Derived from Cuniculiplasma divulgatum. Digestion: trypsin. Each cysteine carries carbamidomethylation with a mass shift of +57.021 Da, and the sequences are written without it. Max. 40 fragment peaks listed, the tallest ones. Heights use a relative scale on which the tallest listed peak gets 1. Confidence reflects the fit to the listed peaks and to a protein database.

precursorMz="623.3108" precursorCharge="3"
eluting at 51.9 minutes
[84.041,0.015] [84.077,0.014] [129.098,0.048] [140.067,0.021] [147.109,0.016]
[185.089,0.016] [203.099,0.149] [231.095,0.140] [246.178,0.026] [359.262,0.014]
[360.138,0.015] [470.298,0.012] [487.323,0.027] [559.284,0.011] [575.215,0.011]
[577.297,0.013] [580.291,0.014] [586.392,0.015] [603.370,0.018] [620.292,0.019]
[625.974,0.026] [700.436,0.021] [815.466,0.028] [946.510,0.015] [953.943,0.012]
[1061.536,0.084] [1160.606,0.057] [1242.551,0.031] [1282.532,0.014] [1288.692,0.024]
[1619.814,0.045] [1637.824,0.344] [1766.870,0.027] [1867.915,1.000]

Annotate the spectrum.
ion	m/z
y2	246.178
y3	359.262
y4	487.323
y5	586.392
y6	700.436
y7	815.466
y8	946.510
y9	1061.536
y10	1160.606
y11	1288.692
y14	1637.824
y15	1766.870
b2	231.095
b3	360.138
b11	1282.532
y4-17	470.298
y14-18	1619.814
a2	203.099
prec	1867.915

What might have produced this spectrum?
  TEEGYKVDMDNVQIVK (secure, 99%)

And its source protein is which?
Thermosome subunit beta (CSP5_0468, A0A1N5T5J7), residues 187 to 202; the same sequence is also encoded elsewhere (other genes: 1).

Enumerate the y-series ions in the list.
y2, y3, y4, y5, y6, y7, y8, y9, y10, y11, y14 and y15.

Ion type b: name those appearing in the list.
b2, b3 and b11.